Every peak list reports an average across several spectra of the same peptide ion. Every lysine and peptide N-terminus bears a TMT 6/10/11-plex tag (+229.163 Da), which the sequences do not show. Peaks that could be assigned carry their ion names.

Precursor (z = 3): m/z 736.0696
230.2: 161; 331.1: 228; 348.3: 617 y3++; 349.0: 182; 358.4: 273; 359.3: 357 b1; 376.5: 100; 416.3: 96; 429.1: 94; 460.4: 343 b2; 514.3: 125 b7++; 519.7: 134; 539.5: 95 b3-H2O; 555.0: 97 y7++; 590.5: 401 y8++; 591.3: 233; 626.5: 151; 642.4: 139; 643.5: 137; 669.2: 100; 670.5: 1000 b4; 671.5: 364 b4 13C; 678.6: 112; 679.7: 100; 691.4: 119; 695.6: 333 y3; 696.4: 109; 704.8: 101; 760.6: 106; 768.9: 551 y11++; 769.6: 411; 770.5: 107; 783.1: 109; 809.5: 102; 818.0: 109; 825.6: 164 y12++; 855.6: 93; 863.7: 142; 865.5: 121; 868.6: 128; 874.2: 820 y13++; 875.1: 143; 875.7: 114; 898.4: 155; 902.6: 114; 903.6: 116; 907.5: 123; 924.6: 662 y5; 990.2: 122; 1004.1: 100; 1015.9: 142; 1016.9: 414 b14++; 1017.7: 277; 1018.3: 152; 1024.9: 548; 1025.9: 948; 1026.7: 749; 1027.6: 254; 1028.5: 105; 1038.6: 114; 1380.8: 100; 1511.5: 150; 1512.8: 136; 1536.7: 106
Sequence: ETPLPMEAALNDYKR - 99%
Elemental formula: C92[13C]8H162N22[15N]2O29S; Theoretical neutral mass: 2205.1869 Da; Protein: 4-hydroxy-7-methoxy-3-oxo-3,4-dihydro-2H-1,4-benzoxazin-2-yl glucoside beta-D-glucosidase 1, chloroplastic (GLU1, P49235); Location: 470-484; Organism: Zea mays; Stretches of unproven order: P5-E7, A9-L10, N11-D12, Y13-K14

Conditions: Organism(s): Zea mays. The spectra were recorded with CID fragmentation. Low-resolution MS/MS; allow 0.5 m/z on fragment masses.